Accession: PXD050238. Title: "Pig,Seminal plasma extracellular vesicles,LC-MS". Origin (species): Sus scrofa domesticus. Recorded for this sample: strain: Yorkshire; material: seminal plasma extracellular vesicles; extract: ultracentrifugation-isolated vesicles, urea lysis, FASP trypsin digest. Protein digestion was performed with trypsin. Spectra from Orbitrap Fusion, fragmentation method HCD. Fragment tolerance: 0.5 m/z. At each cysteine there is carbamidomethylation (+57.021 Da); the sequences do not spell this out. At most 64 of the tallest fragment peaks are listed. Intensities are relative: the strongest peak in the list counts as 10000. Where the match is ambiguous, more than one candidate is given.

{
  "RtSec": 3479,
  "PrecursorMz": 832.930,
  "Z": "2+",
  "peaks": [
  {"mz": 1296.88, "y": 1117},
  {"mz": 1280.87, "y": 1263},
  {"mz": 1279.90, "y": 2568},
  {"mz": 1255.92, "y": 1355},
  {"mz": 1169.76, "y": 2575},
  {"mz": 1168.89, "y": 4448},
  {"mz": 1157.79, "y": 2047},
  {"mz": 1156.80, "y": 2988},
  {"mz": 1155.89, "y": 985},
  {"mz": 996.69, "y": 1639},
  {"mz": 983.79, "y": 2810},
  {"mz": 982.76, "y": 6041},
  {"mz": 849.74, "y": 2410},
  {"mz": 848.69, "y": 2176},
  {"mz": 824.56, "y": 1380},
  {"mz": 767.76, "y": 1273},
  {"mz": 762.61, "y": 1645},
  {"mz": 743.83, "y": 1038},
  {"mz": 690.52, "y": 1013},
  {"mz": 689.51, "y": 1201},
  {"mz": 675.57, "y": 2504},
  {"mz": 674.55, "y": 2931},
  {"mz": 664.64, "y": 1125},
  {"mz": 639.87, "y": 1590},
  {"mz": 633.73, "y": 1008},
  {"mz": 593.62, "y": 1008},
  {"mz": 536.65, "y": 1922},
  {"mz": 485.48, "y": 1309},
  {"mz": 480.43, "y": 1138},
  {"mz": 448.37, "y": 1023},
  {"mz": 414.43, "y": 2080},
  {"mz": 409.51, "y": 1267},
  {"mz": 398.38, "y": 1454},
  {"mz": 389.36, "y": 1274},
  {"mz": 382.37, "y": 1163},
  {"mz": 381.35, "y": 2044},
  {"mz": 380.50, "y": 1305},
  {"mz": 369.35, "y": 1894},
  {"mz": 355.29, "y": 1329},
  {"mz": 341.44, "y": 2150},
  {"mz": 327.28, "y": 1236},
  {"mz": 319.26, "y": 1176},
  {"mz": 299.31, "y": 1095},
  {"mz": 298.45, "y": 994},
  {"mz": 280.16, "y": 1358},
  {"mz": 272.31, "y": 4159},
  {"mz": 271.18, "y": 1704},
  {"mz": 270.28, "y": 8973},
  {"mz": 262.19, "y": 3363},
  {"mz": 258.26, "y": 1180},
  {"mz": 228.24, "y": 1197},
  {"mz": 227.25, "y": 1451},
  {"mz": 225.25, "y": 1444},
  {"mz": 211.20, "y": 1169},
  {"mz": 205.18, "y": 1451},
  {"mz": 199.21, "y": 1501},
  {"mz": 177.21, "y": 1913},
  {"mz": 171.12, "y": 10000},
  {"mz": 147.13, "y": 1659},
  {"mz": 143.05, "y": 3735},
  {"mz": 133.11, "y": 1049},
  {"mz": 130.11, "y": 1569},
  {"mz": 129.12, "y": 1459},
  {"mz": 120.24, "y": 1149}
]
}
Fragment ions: 147.13 -> y1, 389.36 -> y3, 536.65 -> y4, 664.64 -> y5, 982.76 -> y8, 1168.89 -> y9, 1296.88 -> y10, 171.12 -> b2, 270.28 -> b3, 369.35 -> b4, 129.12 -> y1-H2O, 130.11 -> y1-NH3, 258.26 -> y2-H2O, 480.43 -> b5-NH3, 143.05 -> a2, 341.44 -> a4, 120.24 -> immonium F, 983.79 -> y8 M+1, 1169.76 -> y9 M+1
Peptide candidates:
* AVVVQWGTCQFLEK - 99%
Modifications: only the fixed ones
Intensity explained: 43%
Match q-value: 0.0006
Precursor neutral mass: 1663.845 Da
Order not shown by the fragments: A1-V2, G7-C9, L12-E13